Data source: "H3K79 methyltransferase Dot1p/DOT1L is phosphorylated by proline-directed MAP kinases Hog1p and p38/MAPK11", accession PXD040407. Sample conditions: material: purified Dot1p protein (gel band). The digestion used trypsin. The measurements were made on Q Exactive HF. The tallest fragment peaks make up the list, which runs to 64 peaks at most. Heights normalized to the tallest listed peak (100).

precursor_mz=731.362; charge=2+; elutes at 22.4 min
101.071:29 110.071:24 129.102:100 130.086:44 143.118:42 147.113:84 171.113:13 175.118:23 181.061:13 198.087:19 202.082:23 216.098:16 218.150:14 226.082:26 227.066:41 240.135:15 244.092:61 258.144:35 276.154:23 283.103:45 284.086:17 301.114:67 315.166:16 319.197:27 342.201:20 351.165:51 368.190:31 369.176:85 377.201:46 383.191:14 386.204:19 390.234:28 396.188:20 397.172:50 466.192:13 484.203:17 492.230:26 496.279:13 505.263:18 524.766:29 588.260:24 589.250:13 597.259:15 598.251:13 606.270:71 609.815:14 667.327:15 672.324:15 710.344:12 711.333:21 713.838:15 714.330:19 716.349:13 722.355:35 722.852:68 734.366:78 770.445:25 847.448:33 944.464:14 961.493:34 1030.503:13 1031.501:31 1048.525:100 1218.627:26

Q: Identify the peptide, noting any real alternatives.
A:
  QDGISNIKNDTEK - 99%

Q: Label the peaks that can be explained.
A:
m/z 147.113: y1
m/z 276.154: y2
m/z 377.201: y3
m/z 492.230: y4
m/z 606.270: y5
m/z 734.366: y6
m/z 847.448: y7
m/z 961.493: y8
m/z 1048.525: y9
m/z 524.766: y9(2+)
m/z 1218.627: y11
m/z 609.815: y11(2+)
m/z 667.327: y12(2+)
m/z 244.092: b2
m/z 301.114: b3
m/z 129.102: y1-18
m/z 130.086: y1-17
m/z 258.144: y2-18
m/z 588.260: y5-18
m/z 589.250: y5-17
m/z 716.349: y6-18
m/z 944.464: y8-17
m/z 1031.501: y9-17
m/z 226.082: b2-18
m/z 227.066: b2-17
m/z 283.103: b3-18
m/z 284.086: b3-17
m/z 396.188: b4-18
m/z 397.172: b4-17
m/z 484.203: b5-17
m/z 597.259: b6-18
m/z 598.251: b6-17
m/z 710.344: b7-18
m/z 711.333: b7-17
m/z 101.071: a1
m/z 216.098: a2
m/z 722.355: prec-18(2+)
m/z 722.852: prec-17(2+)
m/z 143.118: GI-28 internal
m/z 171.113: GI internal
m/z 202.082: SN internal
m/z 315.166: ISN internal